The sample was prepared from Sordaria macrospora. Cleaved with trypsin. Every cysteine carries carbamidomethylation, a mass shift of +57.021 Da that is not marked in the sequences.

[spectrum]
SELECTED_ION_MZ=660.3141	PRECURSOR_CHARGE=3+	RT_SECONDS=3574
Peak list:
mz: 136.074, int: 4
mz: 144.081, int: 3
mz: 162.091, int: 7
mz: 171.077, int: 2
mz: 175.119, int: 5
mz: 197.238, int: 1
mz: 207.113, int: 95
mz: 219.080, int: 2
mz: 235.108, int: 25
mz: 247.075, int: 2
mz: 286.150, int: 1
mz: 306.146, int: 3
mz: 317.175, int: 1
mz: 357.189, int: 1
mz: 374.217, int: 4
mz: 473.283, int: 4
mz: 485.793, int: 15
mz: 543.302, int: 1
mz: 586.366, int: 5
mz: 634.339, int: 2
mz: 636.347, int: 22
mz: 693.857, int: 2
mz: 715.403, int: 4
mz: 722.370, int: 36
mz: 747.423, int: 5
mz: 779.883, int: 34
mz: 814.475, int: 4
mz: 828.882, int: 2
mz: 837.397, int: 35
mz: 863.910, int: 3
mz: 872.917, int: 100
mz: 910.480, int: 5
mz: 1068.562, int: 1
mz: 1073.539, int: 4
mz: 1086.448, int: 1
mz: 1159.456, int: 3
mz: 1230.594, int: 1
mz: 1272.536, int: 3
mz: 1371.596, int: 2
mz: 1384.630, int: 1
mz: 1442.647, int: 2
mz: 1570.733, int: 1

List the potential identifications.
{"SFADDGDWDRVELVAQR": "very high"}

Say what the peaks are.
175.12	y1
374.22	y3
473.28	y4
586.37	y5
715.40	y6
814.48	y7
485.79	y8(2+)
543.30	y9(2+)
636.35	y10(2+)
693.86	y11(2+)
722.37	y12(2+)
779.88	y13(2+)
837.40	y14(2+)
872.92	y15(2+)
235.11	b2
306.15	b3
286.15	y2-NH3
357.19	y3-NH3
828.88	y14-NH3(2+)
863.91	y15-H2O(2+)
207.11	a2

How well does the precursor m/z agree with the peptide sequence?
The computed m/z is 660.3133; the error is therefore +1.2 ppm.

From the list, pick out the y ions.
y1, y3, y4, y5, y6, y7, y8, y9, y10, y11, y12, y13, y14 and y15.

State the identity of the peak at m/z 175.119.
The ion observed at m/z 175.119 is y1. It represents the last residue (R), charge 1+.

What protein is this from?
Uncharacterized protein (SMACR_08610, A0A8S8ZIB3), residues 621 to 637.